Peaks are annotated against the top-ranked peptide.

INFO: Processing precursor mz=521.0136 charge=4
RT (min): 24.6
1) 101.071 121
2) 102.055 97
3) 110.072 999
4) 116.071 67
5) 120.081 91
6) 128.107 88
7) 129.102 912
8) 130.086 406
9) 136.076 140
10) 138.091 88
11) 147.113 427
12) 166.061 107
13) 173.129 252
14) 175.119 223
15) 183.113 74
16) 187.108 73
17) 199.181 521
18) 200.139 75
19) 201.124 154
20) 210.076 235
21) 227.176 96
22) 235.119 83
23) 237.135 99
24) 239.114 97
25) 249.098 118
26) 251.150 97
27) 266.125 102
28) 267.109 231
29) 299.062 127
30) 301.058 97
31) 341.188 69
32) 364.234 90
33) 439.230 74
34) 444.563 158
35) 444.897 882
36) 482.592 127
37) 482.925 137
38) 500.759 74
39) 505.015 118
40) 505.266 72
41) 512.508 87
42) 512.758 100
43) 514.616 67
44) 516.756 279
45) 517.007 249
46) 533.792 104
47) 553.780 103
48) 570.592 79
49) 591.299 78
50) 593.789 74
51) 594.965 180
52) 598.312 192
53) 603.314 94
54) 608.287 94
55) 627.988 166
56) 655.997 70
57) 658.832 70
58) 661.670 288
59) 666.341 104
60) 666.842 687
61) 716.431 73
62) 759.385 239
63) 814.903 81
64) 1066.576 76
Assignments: Imm-Q at 101.07; Imm-E at 102.06; Imm-H at 110.07; y1-H2O at 129.10; y1-NH3 at 130.09; y1 at 147.11; prec-CH4SO^4 at 505.02; prec-CH4SO^4+i at 505.27; prec-NH3^4 at 516.76; prec-NH3^4+i at 517.01
Interpretation: KLNESHEELQM(ox)THDLLK
Conf.: low
Measured neutral mass: 2080.025 Da

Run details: The sample is from Bacillus subtilis subsp. subtilis str. 168. Sample details: strain: 168; material: cell debris (insoluble fraction); treatment: in-cell crosslinking with DSSO; fraction: SCX 15-16. Peptides were produced with trypsin as the protease. The spectra were recorded on Q Exactive HF.